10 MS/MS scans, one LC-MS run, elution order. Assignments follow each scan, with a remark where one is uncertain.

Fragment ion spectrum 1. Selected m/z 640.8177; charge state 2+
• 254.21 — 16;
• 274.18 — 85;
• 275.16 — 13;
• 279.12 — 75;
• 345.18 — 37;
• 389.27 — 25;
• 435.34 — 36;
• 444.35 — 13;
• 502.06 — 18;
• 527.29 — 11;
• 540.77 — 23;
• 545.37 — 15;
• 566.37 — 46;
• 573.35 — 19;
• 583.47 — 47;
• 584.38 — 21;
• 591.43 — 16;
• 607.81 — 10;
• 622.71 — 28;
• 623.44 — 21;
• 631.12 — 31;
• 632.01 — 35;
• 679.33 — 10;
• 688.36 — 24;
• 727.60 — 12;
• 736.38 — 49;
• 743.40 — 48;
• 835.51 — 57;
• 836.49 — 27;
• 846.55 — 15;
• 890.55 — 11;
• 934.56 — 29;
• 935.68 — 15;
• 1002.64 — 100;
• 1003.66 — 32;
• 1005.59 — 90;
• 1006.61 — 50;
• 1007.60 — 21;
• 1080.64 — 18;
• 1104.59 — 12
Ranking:
* IC[Carbamidomethyl]AVM[Oxidation]DALDVR as its M+2 isotope (99%)
Interpreted peaks:
• 254.21 — 16 ?;
• 274.18 — 85 b2 or y2;
• 275.16 — 13 ?;
• 279.12 — 75 ?;
• 345.18 — 37 b3;
• 389.27 — 25 y3;
• 435.34 — 36 ?;
• 444.35 — 13 b4;
• 502.06 — 18 ?;
• 527.29 — 11 ?;
• 540.77 — 23 ?;
• 545.37 — 15 ?;
• 566.37 — 46 ?;
• 573.35 — 19 y5 or b5-H2O;
• 583.47 — 47 y10++;
• 584.38 — 21 ?;
• 591.43 — 16 b5;
• 607.81 — 10 ?;
• 622.71 — 28 ?;
• 623.44 — 21 ?;
• 631.12 — 31 parent-H2O++;
• 632.01 — 35 ?;
• 679.33 — 10 ?;
• 688.36 — 24 y6 or b6-H2O;
• 727.60 — 12 ?;
• 736.38 — 49 ?;
• 743.40 — 48 ?;
• 835.51 — 57 y7;
• 836.49 — 27 y7 iso1;
• 846.55 — 15 ?;
• 890.55 — 11 b8;
• 934.56 — 29 y8;
• 935.68 — 15 y8 iso1;
• 1002.64 — 100 ?;
• 1003.66 — 32 ?;
• 1005.59 — 90 y9;
• 1006.61 — 50 y9 iso1;
• 1007.60 — 21 ?;
• 1080.64 — 18 ?;
• 1104.59 — 12 b10

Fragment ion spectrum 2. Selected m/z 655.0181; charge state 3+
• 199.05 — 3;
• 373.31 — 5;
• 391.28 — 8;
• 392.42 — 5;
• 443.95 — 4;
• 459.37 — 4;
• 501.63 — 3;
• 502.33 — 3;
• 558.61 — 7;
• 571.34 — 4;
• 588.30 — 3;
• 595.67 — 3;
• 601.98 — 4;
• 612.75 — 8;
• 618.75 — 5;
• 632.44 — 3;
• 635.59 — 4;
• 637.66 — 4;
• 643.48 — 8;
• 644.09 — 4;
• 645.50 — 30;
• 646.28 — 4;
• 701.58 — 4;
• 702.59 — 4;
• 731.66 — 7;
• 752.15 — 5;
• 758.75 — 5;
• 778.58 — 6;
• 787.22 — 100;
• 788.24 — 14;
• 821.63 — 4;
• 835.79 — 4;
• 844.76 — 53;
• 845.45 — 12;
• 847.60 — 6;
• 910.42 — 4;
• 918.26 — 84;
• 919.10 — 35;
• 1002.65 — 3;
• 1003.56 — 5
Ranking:
* KFNGNIVSSELSAAVN[Deamidated]RR (45%)
* KFN[Deamidated]GNIVSSELSAAVNRR (30%)
* another sequence or form (25%)
Localization is not certain.
Interpreted peaks (best match):
• 199.05 — 3 ?;
• 373.31 — 5 ?;
• 391.28 — 8 ?;
• 392.42 — 5 ?;
• 443.95 — 4 ?;
• 459.37 — 4 ?;
• 501.63 — 3 ?;
• 502.33 — 3 ?;
• 558.61 — 7 ?;
• 571.34 — 4 ?;
• 588.30 — 3 ?;
• 595.67 — 3 ?;
• 601.98 — 4 ?;
• 612.75 — 8 y17+++;
• 618.75 — 5 ?;
• 632.44 — 3 ?;
• 635.59 — 4 ?;
• 637.66 — 4 ?;
• 643.48 — 8 ?;
• 644.09 — 4 ?;
• 645.50 — 30 y12++;
• 646.28 — 4 ?;
• 701.58 — 4 ?;
• 702.59 — 4 ?;
• 731.66 — 7 ?;
• 752.15 — 5 ?;
• 758.75 — 5 ?;
• 778.58 — 6 ?;
• 787.22 — 100 y15++;
• 788.24 — 14 ?;
• 821.63 — 4 ?;
• 835.79 — 4 ?;
• 844.76 — 53 y16++;
• 845.45 — 12 ?;
• 847.60 — 6 ?;
• 910.42 — 4 ?;
• 918.26 — 84 y17++;
• 919.10 — 35 ?;
• 1002.65 — 3 ?;
• 1003.56 — 5 ?

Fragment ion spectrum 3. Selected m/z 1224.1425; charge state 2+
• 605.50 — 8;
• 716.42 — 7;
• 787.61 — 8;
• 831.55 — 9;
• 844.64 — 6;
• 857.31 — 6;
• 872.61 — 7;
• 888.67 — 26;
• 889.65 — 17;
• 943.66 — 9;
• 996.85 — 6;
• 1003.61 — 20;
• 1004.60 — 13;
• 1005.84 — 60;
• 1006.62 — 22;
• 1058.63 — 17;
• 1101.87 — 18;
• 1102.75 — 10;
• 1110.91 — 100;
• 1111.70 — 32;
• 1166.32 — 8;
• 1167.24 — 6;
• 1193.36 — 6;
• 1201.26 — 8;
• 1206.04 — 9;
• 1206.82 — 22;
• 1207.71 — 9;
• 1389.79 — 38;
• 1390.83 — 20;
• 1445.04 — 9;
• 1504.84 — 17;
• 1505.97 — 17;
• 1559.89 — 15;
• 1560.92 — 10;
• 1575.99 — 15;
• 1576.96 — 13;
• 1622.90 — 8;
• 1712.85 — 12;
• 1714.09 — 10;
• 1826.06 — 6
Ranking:
* VQPLPSLHAN[Deamidated]SLADDTPLVTTTR (90%)
Interpreted peaks:
• 605.50 — 8 b6-NH3;
• 716.42 — 7 ?;
• 787.61 — 8 y7;
• 831.55 — 9 ?;
• 844.64 — 6 a8;
• 857.31 — 6 y16++;
• 872.61 — 7 b8;
• 888.67 — 26 y8;
• 889.65 — 17 y8 iso1;
• 943.66 — 9 b9;
• 996.85 — 6 ?;
• 1003.61 — 20 y9;
• 1004.60 — 13 y9 iso1;
• 1005.84 — 60 y19++;
• 1006.62 — 22 ?;
• 1058.63 — 17 b10;
• 1101.87 — 18 y21-H2O++;
• 1102.75 — 10 ?;
• 1110.91 — 100 y21++;
• 1111.70 — 32 ?;
• 1166.32 — 8 ?;
• 1167.24 — 6 ?;
• 1193.36 — 6 ?;
• 1201.26 — 8 ?;
• 1206.04 — 9 ?;
• 1206.82 — 22 ?;
• 1207.71 — 9 ?;
• 1389.79 — 38 y13;
• 1390.83 — 20 y13 iso1;
• 1445.04 — 9 ?;
• 1504.84 — 17 y14;
• 1505.97 — 17 y14 iso1;
• 1559.89 — 15 b15;
• 1560.92 — 10 b15 iso1;
• 1575.99 — 15 y15;
• 1576.96 — 13 y15 iso1;
• 1622.90 — 8 ?;
• 1712.85 — 12 y16;
• 1714.09 — 10 ?;
• 1826.06 — 6 y17

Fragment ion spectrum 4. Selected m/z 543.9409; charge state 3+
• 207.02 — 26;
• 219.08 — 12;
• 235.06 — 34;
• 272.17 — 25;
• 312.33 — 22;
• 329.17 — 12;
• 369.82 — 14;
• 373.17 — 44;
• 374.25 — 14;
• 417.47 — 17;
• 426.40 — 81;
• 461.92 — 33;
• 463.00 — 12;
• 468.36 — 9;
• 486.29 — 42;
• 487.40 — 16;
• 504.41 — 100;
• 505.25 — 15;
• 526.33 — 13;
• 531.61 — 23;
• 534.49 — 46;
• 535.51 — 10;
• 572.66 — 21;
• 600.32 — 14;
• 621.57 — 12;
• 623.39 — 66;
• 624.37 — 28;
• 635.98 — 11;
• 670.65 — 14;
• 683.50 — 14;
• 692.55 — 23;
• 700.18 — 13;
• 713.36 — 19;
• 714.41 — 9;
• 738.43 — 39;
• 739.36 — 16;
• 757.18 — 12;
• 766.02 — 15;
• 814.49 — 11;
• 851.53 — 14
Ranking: no peptide assigned

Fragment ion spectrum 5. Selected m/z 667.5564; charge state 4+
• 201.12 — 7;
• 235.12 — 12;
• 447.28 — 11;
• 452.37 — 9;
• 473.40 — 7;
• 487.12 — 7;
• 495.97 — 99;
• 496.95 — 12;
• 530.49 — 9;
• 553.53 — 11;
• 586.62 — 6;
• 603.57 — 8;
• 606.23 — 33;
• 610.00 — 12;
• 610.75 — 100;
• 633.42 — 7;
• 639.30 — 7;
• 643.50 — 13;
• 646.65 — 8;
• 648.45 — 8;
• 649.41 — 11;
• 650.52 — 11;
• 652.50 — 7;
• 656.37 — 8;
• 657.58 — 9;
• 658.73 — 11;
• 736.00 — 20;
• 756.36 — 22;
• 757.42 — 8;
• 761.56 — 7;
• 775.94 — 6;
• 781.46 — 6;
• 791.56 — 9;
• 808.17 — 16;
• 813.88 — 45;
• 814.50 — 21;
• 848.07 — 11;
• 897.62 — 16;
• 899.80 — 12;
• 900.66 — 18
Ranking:
* DLPHTTFSEEEQELVLQC[Carbamidomethyl]VAQR with a calcium ion in place of two protons (+37.947 Da) (unlocalised) (40%)
* another sequence or form (60%)
Interpreted peaks:
• 201.12 — 7 a2;
• 235.12 — 12 ?;
• 447.28 — 11 ?;
• 452.37 — 9 ?;
• 473.40 — 7 y4;
• 487.12 — 7 y8++;
• 495.97 — 99 ?;
• 496.95 — 12 ?;
• 530.49 — 9 ?;
• 553.53 — 11 ?;
• 586.62 — 6 ?;
• 603.57 — 8 ?;
• 606.23 — 33 ?;
• 610.00 — 12 ?;
• 610.75 — 100 ?;
• 633.42 — 7 y5;
• 639.30 — 7 ?;
• 643.50 — 13 ?;
• 646.65 — 8 ?;
• 648.45 — 8 ?;
• 649.41 — 11 ?;
• 650.52 — 11 ?;
• 652.50 — 7 ?;
• 656.37 — 8 ?;
• 657.58 — 9 ?;
• 658.73 — 11 ?;
• 736.00 — 20 ?;
• 756.36 — 22 ?;
• 757.42 — 8 ?;
• 761.56 — 7 y6;
• 775.94 — 6 ?;
• 781.46 — 6 y19+++;
• 791.56 — 9 b13++;
• 808.17 — 16 ?;
• 813.88 — 45 y20+++;
• 814.50 — 21 ?;
• 848.07 — 11 b14++;
• 897.62 — 16 b15++;
• 899.80 — 12 ?;
• 900.66 — 18 ?

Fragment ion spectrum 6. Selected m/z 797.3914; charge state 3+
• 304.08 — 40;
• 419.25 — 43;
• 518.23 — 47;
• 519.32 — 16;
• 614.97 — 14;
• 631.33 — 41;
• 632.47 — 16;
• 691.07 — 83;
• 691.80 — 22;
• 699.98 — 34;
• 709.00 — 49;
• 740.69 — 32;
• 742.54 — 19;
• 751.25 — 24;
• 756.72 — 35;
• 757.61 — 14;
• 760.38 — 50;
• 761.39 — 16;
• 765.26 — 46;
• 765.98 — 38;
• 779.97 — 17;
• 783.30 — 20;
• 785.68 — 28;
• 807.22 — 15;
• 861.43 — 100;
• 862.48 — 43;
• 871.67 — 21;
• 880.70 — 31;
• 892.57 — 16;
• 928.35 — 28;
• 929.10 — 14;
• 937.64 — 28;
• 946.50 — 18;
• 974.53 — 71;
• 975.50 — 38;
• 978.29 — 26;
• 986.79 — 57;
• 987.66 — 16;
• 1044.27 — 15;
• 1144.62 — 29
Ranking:
* GPHISAGYYNN[Deamidated]AGLLTELVDER (50%)
* GPHISAGYYN[Deamidated]NAGLLTELVDER (35%)
Localization is not certain.
Interpreted peaks (best match):
• 304.08 — 40 y2;
• 419.25 — 43 y3;
• 518.23 — 47 y4;
• 519.32 — 16 y4 iso1;
• 614.97 — 14 b12-H2O++;
• 631.33 — 41 y5;
• 632.47 — 16 y5 iso1;
• 691.07 — 83 ?;
• 691.80 — 22 ?;
• 699.98 — 34 b14-H2O++;
• 709.00 — 49 b14++;
• 740.69 — 32 ?;
• 742.54 — 19 ?;
• 751.25 — 24 ?;
• 756.72 — 35 ?;
• 757.61 — 14 ?;
• 760.38 — 50 y6;
• 761.39 — 16 y6 iso1;
• 765.26 — 46 b15++;
• 765.98 — 38 ?;
• 779.97 — 17 ?;
• 783.30 — 20 b8;
• 785.68 — 28 ?;
• 807.22 — 15 ?;
• 861.43 — 100 y7;
• 862.48 — 43 y7 iso1;
• 871.67 — 21 ?;
• 880.70 — 31 b17++;
• 892.57 — 16 ?;
• 928.35 — 28 ?;
• 929.10 — 14 ?;
• 937.64 — 28 ?;
• 946.50 — 18 b9;
• 974.53 — 71 y8;
• 975.50 — 38 y8 iso1;
• 978.29 — 26 ?;
• 986.79 — 57 b19++;
• 987.66 — 16 ?;
• 1044.27 — 15 b20++;
• 1144.62 — 29 y10

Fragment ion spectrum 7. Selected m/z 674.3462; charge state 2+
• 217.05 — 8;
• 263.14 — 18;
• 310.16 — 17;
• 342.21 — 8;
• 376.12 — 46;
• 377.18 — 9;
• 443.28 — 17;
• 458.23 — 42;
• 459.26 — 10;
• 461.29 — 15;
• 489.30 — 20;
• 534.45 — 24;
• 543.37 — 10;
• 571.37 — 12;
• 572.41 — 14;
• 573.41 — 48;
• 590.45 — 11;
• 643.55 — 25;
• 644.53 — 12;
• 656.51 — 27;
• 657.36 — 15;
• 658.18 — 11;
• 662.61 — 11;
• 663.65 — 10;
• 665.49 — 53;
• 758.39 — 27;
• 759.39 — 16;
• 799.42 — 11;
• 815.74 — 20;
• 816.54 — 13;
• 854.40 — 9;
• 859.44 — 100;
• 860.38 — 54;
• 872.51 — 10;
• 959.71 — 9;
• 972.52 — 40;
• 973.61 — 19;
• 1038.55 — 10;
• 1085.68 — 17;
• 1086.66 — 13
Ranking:
* FDLLTN[Deamidated]SFVYK (95%)
Interpreted peaks:
• 217.05 — 8 ?;
• 263.14 — 18 b2;
• 310.16 — 17 y2;
• 342.21 — 8 ?;
• 376.12 — 46 b3;
• 377.18 — 9 b3 iso1;
• 443.28 — 17 ?;
• 458.23 — 42 ?;
• 459.26 — 10 ?;
• 461.29 — 15 a4;
• 489.30 — 20 b4;
• 534.45 — 24 y9-H2O++;
• 543.37 — 10 y9++;
• 571.37 — 12 ?;
• 572.41 — 14 b5-H2O;
• 573.41 — 48 ?;
• 590.45 — 11 b5;
• 643.55 — 25 ?;
• 644.53 — 12 ?;
• 656.51 — 27 ?;
• 657.36 — 15 ?;
• 658.18 — 11 ?;
• 662.61 — 11 ?;
• 663.65 — 10 ?;
• 665.49 — 53 parent-H2O++;
• 758.39 — 27 y6;
• 759.39 — 16 y6 iso1;
• 799.42 — 11 ?;
• 815.74 — 20 ?;
• 816.54 — 13 ?;
• 854.40 — 9 ?;
• 859.44 — 100 y7;
• 860.38 — 54 y7 iso1;
• 872.51 — 10 ?;
• 959.71 — 9 ?;
• 972.52 — 40 y8;
• 973.61 — 19 y8 iso1;
• 1038.55 — 10 b9;
• 1085.68 — 17 y9;
• 1086.66 — 13 y9 iso1

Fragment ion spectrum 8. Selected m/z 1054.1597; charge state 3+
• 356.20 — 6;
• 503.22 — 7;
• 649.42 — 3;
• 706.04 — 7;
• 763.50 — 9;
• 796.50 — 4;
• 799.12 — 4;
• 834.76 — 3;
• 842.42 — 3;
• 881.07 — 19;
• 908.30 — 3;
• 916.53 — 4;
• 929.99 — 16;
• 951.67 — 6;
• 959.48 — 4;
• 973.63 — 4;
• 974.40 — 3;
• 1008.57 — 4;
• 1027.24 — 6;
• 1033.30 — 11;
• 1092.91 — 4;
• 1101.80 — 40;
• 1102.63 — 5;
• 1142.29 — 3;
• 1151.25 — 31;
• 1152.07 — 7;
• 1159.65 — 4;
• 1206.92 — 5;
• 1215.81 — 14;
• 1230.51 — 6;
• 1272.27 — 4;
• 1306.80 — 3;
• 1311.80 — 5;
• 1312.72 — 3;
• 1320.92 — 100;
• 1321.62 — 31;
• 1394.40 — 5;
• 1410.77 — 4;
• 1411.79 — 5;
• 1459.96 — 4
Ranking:
* ELMM[Oxidation]PLEVGENSFAAN[Deamidated]GQATHGNLFYFR (95%)
Interpreted peaks:
• 356.20 — 6 b3-H2O;
• 503.22 — 7 b4-H2O;
• 649.42 — 3 ?;
• 706.04 — 7 y12++;
• 763.50 — 9 y13++;
• 796.50 — 4 ?;
• 799.12 — 4 y14++;
• 834.76 — 3 ?;
• 842.42 — 3 ?;
• 881.07 — 19 y24+++;
• 908.30 — 3 ?;
• 916.53 — 4 y7;
• 929.99 — 16 y25+++;
• 951.67 — 6 y17++;
• 959.48 — 4 b8;
• 973.63 — 4 y26+++;
• 974.40 — 3 ?;
• 1008.57 — 4 y18++;
• 1027.24 — 6 ?;
• 1033.30 — 11 ?;
• 1092.91 — 4 ?;
• 1101.80 — 40 y20++;
• 1102.63 — 5 ?;
• 1142.29 — 3 ?;
• 1151.25 — 31 y21++;
• 1152.07 — 7 ?;
• 1159.65 — 4 ?;
• 1206.92 — 5 ?;
• 1215.81 — 14 y22++;
• 1230.51 — 6 ?;
• 1272.27 — 4 y23++;
• 1306.80 — 3 ?;
• 1311.80 — 5 y24-H2O++;
• 1312.72 — 3 ?;
• 1320.92 — 100 y24++;
• 1321.62 — 31 ?;
• 1394.40 — 5 y25++;
• 1410.77 — 4 y12;
• 1411.79 — 5 ?;
• 1459.96 — 4 y26++

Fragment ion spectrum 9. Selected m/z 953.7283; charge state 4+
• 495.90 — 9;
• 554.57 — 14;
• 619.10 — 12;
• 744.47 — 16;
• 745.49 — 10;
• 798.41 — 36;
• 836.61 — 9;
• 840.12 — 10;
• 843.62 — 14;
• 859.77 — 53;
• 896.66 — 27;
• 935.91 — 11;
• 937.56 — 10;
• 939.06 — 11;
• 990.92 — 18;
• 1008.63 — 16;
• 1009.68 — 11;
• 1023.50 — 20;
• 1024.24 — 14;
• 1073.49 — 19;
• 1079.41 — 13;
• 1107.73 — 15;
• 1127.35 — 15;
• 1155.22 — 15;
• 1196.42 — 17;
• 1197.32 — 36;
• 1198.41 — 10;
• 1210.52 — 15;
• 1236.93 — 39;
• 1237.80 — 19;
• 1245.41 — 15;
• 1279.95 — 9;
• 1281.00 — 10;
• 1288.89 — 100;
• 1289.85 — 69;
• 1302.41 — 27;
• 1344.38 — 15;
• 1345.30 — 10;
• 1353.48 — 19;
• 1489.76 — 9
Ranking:
* LRPLQEVTAVEPSPGMMEIGTMVLHDDVPNVTWK with a sodium ion in place of a proton (+21.982 Da) (unlocalised) (40%)
* another sequence or form (60%)
Interpreted peaks:
• 495.90 — 9 ?;
• 554.57 — 14 b10++;
• 619.10 — 12 b11++;
• 744.47 — 16 y6;
• 745.49 — 10 y6 iso1;
• 798.41 — 36 y21+++;
• 836.61 — 9 b7;
• 840.12 — 10 ?;
• 843.62 — 14 y7;
• 859.77 — 53 y23+++;
• 896.66 — 27 ?;
• 935.91 — 11 ?;
• 937.56 — 10 b8;
• 939.06 — 11 ?;
• 990.92 — 18 ?;
• 1008.63 — 16 b9;
• 1009.68 — 11 b9 iso1;
• 1023.50 — 20 ?;
• 1024.24 — 14 ?;
• 1073.49 — 19 y9;
• 1079.41 — 13 b20++;
• 1107.73 — 15 b10;
• 1127.35 — 15 ?;
• 1155.22 — 15 ?;
• 1196.42 — 17 ?;
• 1197.32 — 36 ?;
• 1198.41 — 10 ?;
• 1210.52 — 15 y10;
• 1236.93 — 39 b11;
• 1237.80 — 19 b11 iso1;
• 1245.41 — 15 b23++;
• 1279.95 — 9 ?;
• 1281.00 — 10 ?;
• 1288.89 — 100 y23++;
• 1289.85 — 69 ?;
• 1302.41 — 27 ?;
• 1344.38 — 15 y24-H2O++;
• 1345.30 — 10 ?;
• 1353.48 — 19 y24++;
• 1489.76 — 9 ?

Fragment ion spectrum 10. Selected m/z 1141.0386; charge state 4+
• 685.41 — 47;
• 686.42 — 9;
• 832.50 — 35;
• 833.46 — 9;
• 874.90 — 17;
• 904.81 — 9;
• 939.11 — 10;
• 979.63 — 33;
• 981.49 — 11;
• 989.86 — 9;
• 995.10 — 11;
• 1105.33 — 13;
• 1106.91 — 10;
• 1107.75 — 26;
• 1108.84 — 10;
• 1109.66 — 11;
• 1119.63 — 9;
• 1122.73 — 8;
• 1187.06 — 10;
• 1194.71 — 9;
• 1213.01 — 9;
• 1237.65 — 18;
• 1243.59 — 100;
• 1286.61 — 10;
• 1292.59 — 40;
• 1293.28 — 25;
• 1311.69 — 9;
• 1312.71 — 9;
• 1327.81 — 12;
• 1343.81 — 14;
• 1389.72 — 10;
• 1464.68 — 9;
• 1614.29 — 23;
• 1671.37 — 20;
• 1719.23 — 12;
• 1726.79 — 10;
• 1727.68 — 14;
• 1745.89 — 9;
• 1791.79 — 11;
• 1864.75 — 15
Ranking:
* TYSHPPQLTPTQLSFNDINSM[Oxidation]YC[Carbamidomethyl]VGNDELIQFFPEGLGGR as its M+2 isotope (35%)
* TYSHPPQLTPTQLSFNDIN[Deamidated]SM[Oxidation]YC[Carbamidomethyl]VGNDELIQFFPEGLGGR as its M+1 isotope (10%)
* TYSHPPQLTPTQLSFN[Deamidated]DINSM[Oxidation]YC[Carbamidomethyl]VGNDELIQFFPEGLGGR as its M+1 isotope (10%)
* another sequence or form (45%)
The extra dalton could be deamidation or an isotope peak.
Interpreted peaks (best match):
• 685.41 — 47 y7;
• 686.42 — 9 y7 iso1;
• 832.50 — 35 y8;
• 833.46 — 9 y8 iso1;
• 874.90 — 17 ?;
• 904.81 — 9 ?;
• 939.11 — 10 ?;
• 979.63 — 33 y9;
• 981.49 — 11 ?;
• 989.86 — 9 ?;
• 995.10 — 11 ?;
• 1105.33 — 13 ?;
• 1106.91 — 10 ?;
• 1107.75 — 26 y10;
• 1108.84 — 10 y10 iso1;
• 1109.66 — 11 ?;
• 1119.63 — 9 ?;
• 1122.73 — 8 b10;
• 1187.06 — 10 ?;
• 1194.71 — 9 ?;
• 1213.01 — 9 ?;
• 1237.65 — 18 ?;
• 1243.59 — 100 ?;
• 1286.61 — 10 ?;
• 1292.59 — 40 ?;
• 1293.28 — 25 ?;
• 1311.69 — 9 ?;
• 1312.71 — 9 ?;
• 1327.81 — 12 ?;
• 1343.81 — 14 ?;
• 1389.72 — 10 ?;
• 1464.68 — 9 b13;
• 1614.29 — 23 ?;
• 1671.37 — 20 ?;
• 1719.23 — 12 y30++;
• 1726.79 — 10 b30++;
• 1727.68 — 14 ?;
• 1745.89 — 9 ?;
• 1791.79 — 11 ?;
• 1864.75 — 15 b32++

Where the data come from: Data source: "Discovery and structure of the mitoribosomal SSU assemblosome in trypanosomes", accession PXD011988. The biological material was derived from Trypanosoma brucei brucei TREU927. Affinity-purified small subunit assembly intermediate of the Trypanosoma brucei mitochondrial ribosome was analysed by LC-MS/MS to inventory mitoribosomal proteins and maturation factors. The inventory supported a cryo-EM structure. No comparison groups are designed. The sample: strain: TREU927; material: affinity-purified mitoribosomal small subunit assembly intermediate. Protease for the digest: trypsin. Acquisition instrument: LTQ Orbitrap Elite. Fragments were measured at unit resolution, so match them within 0.5 m/z.